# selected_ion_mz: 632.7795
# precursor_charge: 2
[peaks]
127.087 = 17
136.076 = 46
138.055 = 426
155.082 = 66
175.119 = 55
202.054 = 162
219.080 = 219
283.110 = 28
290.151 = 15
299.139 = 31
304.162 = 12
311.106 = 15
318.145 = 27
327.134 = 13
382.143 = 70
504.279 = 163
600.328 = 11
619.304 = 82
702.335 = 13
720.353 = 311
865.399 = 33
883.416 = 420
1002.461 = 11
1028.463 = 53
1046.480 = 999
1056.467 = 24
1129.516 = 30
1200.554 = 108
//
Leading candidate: AM[Oxidation]YYTDSLER
Confidence: very strong, 99%
Modified residues: oxidation on M2
Monoisotopic mass: 1263.5442 Da
Precursor error: +0.2 ppm
Intensity explained: 77%
Bond coverage: 7 of 9
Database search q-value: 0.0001
Organism: Trichoplusia ni
Observed mass: 1263.544 Da
Residues the ladder does not order: A1-M2, S7-L8
What each peak is:
  136.076 imm. Y
  155.082 b(2)-CH4SO
  175.119 y(1)
  219.080 b(2)
  283.110 M[Oxidation]Y-CO internal
  299.139 YY-CO internal
  304.162 y(2)
  311.106 M[Oxidation]Y internal
  318.145 b(3)-CH4SO
  327.134 YY internal
  382.143 b(3)
  504.279 y(4)
  619.304 y(5)
  720.353 y(6)
  865.399 y(7)-H2O
  883.416 y(7)
  1028.463 y(8)-H2O
  1046.480 y(8)
  1129.516 y(9)-CH4SO

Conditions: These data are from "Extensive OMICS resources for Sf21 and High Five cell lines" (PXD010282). The study's record names Spodoptera frugiperda and Trichoplusia ni. Experimental condition: strain: High Five; material: cells; extract: tryptic peptides, high pH reversed-phase prefractionated; method: MaxQuant Andromeda peak list, HCD FTMS. The protease used was trypsin. Fragment m/z values are singly charged equivalents where a charge could be assigned, and as recorded otherwise.